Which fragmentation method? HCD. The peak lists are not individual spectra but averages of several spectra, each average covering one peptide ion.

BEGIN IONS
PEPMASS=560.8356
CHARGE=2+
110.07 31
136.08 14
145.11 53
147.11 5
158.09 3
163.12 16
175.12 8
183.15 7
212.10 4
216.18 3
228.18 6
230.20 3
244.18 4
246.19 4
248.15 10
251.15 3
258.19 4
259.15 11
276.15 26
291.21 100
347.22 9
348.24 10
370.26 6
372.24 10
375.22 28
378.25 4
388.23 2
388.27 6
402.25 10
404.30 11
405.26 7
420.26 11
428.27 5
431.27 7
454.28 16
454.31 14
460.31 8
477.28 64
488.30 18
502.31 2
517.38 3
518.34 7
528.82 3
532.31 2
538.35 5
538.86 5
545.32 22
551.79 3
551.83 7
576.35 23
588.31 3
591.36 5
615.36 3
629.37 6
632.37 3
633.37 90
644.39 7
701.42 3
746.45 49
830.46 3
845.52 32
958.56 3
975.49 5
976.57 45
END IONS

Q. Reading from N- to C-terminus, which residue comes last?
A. K, that is, lysine.

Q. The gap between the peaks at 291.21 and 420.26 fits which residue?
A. Here the gap is 129.05, a match for glutamate (E) with its residue mass of 129.04.

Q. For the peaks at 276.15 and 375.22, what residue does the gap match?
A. The gap amounts to 99.07; the matching residue is valine (V) at residue mass 99.07.

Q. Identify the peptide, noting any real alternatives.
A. [iTRAQ4plex]-MVLGVGEK[iTRAQ4plex] 99%

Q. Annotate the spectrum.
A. intact tag 145.11 | a1+ 248.15 | b1+ 276.15 | y1+ 291.21 | a2+ 347.22 | b2+ 375.22 | y2-H2O+ 402.25 | y2+ 420.26 | a3+ 460.31 | y3+ 477.28 | b3+ 488.30 | b4+ 545.32 | p-H2O++ 551.83 | y4+ 576.35 | y5-H2O+ 615.36 | y5+ 633.37 | b5+ 644.39 | b6+ 701.42 | y6+ 746.45 | b7+ 830.46 | y7+ 845.52

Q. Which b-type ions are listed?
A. b1, b2, b3, b4, b5, b6 and b7.